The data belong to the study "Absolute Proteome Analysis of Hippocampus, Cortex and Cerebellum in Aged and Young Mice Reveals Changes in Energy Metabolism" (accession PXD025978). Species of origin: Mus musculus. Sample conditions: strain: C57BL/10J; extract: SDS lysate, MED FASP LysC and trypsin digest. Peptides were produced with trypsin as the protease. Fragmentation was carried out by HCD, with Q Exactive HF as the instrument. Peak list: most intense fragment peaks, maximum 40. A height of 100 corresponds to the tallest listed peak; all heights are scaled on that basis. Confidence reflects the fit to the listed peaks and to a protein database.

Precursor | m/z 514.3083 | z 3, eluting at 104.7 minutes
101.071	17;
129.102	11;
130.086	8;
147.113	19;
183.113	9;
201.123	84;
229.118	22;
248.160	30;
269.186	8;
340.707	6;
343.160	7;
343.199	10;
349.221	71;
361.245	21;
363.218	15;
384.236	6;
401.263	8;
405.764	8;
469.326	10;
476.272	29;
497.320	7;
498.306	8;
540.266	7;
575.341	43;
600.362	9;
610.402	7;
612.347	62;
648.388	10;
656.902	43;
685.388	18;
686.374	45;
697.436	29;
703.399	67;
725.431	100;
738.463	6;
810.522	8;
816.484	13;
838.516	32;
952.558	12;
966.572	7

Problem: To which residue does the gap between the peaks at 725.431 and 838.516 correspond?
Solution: Subtraction gives 113.085, which matches the residue mass of leucine or isoleucine (L/I) (113.084).

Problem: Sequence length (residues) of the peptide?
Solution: It contains 13 residues.

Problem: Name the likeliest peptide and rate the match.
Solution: DLLRNLLQVDLTK (prob. 99%)

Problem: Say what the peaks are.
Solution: 101.071 = immonium Q; 129.102 = y1-H2O; 130.086 = y1-NH3; 147.113 = y1; 201.123 = a2; 229.118 = b2; 248.160 = y2; 343.160 = int. QVD; 343.199 = y6-H2O++; 361.245 = y3; 363.218 = b6++; 384.236 = int. LRN; 476.272 = y4; 497.320 = int. LLRN; 498.306 = b4; 575.341 = y5; 600.362 = y10++; 612.347 = b5; 648.388 = y11-NH3++; 656.902 = y11++; 685.388 = y6-H2O; 686.374 = y6-NH3; 697.436 = a6; 703.399 = y6; 725.431 = b6; 810.522 = a7; 816.484 = y7; 838.516 = b7; 966.572 = b8

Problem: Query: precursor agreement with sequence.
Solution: That is an error of +3.0 ppm, since the calculated m/z is 514.3068.

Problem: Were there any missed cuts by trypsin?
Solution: 1 left uncut: after R4.

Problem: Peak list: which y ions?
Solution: y1, y2, y3, y4, y5, y6, y7, y10 and y11.

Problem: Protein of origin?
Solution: cAMP-dependent protein kinase catalytic subunit alpha (Prkaca, P05132), residues 268 to 280 (not unique: other genes encoding it, 1).